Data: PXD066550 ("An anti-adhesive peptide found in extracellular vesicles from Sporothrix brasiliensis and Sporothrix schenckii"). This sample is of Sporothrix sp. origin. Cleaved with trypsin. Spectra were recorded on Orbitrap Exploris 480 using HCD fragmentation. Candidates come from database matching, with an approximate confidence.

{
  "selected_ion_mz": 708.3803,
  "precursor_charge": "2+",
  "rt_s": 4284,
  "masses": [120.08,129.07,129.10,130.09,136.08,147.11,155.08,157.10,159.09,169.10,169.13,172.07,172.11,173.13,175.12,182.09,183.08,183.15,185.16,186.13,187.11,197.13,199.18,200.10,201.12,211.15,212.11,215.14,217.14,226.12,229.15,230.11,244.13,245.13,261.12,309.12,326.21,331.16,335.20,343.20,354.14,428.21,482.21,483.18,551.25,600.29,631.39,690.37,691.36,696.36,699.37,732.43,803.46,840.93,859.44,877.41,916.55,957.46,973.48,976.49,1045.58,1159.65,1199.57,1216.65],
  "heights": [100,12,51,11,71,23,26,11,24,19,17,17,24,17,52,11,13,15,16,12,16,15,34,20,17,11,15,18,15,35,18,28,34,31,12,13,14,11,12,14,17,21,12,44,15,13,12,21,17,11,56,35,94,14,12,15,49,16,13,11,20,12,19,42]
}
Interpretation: QAGNEIATLETLR
Estimated confidence: 99%
Mods: none; Formula: C59H102N18O22; Monoisotopic mass: 1414.7416 Da; Error: +3.1 ppm; Backbone bonds with an ion: 8 of 12; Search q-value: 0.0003; Observed mass: 1414.746 Da; Residues whose order the peaks leave open: Q1-A2, L9-L12
Peak annotations:
  172.11 a2
  175.12 y1
  182.09 b2-H2O
  183.08 b2-NH3
  200.10 b2
  354.14 b4-NH3
  428.21 internal NEIA
  482.21 b5-H2O
  483.18 b5-NH3
  631.39 y5
  699.37 precursor-H2O^2
  732.43 y6
  803.46 y7
  916.55 y8
  1045.58 y9
  1159.65 y10
  1216.65 y11